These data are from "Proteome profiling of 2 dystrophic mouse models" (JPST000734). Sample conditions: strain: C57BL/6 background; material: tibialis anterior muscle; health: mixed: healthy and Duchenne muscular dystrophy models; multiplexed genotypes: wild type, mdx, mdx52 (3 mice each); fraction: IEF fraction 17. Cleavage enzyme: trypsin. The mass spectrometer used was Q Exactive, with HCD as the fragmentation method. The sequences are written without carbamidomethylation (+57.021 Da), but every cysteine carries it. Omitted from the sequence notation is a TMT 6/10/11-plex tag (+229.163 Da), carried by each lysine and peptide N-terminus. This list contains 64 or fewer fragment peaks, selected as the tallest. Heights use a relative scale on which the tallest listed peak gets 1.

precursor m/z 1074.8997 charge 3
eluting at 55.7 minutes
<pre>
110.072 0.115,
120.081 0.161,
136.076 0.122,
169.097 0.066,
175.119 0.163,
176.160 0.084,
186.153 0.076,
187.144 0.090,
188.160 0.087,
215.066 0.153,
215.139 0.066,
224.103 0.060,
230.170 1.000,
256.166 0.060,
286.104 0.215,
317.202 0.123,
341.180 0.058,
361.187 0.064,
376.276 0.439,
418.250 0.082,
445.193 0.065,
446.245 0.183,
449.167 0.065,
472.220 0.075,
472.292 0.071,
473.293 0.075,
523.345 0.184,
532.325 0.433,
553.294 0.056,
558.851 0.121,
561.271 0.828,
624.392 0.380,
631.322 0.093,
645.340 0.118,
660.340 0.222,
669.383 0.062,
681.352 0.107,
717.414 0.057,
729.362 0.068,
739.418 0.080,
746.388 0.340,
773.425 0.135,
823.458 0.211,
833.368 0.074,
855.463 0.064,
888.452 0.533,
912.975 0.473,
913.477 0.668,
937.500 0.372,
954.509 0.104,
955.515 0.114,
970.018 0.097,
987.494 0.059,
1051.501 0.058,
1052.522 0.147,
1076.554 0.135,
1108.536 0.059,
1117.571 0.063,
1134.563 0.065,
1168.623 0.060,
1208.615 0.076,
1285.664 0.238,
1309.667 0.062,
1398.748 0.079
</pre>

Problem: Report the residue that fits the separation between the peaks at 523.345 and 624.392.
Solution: A gap of 101.047 fits threonine (T), residue mass 101.048.

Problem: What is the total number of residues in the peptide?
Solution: The peptide has 22 residues.

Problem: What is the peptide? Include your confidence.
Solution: {"SEDVLDYGPFKDIPAYSQDTFK": 0.99}

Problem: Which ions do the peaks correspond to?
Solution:
  376.276 y1
  523.345 y2
  624.392 y3
  739.418 y4
  954.509 y6
  1117.571 y7
  1285.664 y9
  1398.748 y10
  317.202 b1
  446.245 b2
  561.271 b3
  660.340 b4
  773.425 b5
  888.452 b6
  1108.536 b8
  855.463 b11^2+
  912.975 b12^2+
  418.250 a2
  169.097 internal PA
  473.293 internal KD
  717.414 internal PFKD
  120.081 imm. F
  136.076 imm. Y
  230.170 whole tag
  913.477 b12^2+ iso1
  955.515 y6 iso1

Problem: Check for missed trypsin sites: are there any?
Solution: The chain stayed uncut after K11, which makes 1.